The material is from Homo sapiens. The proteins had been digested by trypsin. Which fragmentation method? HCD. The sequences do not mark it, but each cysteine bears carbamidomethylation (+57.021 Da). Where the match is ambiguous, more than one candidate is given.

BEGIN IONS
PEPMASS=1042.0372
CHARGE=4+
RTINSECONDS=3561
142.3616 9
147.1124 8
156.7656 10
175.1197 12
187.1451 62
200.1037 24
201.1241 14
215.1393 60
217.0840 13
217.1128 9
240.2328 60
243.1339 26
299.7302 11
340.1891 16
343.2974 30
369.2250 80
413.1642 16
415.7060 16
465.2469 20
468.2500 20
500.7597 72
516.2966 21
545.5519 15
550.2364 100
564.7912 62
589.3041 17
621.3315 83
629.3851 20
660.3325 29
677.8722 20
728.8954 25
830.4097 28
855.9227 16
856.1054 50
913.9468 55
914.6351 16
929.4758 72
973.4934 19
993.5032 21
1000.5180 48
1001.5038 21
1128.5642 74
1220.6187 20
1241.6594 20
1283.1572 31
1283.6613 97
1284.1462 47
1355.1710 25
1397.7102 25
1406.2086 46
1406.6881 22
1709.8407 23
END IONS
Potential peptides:
#1 TPFQVEQVAQLLTGSPELQLQFSNDIYSTYHLFPPR picked at isotope +1, probability 90%
Molecular formula: C192H287N47O57 | Theoretical neutral mass: 4163.1004 Da | Backbone bonds with an ion: 12 of 35 | Protein's organism: Homo sapiens
Peak labels: 175.12: y1 +R; 369.23: y3 +PP; 516.30: y4 +F; 629.39: y5 +L; 1709.84: y14; 1283.16: y21^2; 1355.17: y23^2 +GS; 830.41: b7; 929.48: b8 +V; 1000.52: b9 +A; 1128.56: b10 +Q; 1241.66: b11 +L; 340.19: internal PEL; 468.25: internal PELQ; 1283.66: y21^2 13C